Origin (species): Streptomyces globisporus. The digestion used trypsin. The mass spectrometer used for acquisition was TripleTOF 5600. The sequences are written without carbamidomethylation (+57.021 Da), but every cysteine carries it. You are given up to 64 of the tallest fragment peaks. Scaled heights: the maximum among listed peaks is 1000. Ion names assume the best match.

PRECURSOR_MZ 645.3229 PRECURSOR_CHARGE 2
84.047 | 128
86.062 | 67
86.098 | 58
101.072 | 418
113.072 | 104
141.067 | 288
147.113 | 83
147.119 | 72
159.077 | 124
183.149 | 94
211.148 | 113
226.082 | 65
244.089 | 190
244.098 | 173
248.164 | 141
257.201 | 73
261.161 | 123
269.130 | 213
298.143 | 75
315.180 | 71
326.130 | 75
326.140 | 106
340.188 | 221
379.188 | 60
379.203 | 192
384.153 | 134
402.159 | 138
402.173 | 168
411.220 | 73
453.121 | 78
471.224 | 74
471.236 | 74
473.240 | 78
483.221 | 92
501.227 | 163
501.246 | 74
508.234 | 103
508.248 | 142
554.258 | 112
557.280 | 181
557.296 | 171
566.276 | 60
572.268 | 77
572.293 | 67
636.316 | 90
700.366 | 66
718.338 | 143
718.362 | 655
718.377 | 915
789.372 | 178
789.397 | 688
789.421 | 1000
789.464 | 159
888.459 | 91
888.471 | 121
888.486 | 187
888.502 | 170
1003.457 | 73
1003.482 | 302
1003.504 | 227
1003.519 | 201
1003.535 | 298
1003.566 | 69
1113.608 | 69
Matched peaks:
86.098	imm L/I
101.072	imm Q
141.067	b(2)-H2O
147.113	y(1)
159.077	b(2)
248.164	y(2)
340.188	internal PLE
379.203	y(3)
384.153	b(4)-H2O
402.159	b(4)
473.240	a(5)
483.221	b(5)-H2O
501.227	b(5)
508.248	y(4)
554.258	b(6)-H2O
557.280	y(10)-H2O^2+
572.268	b(6)
636.316	precursor-H2O^2+
700.366	y(6)-H2O
718.377	y(6)
789.421	y(7)
888.486	y(8)
1003.519	y(9)
Putative IDs:
1. GTQDVAPLEMTK (prob. 99%)
Modifications: none; Theoretical neutral mass: 1288.6333 Da; Precursor error: -1.6 ppm; Intensity explained: 46%; Cleavages seen: 9 of 11; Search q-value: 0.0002; Taxon: Streptomyces globisporus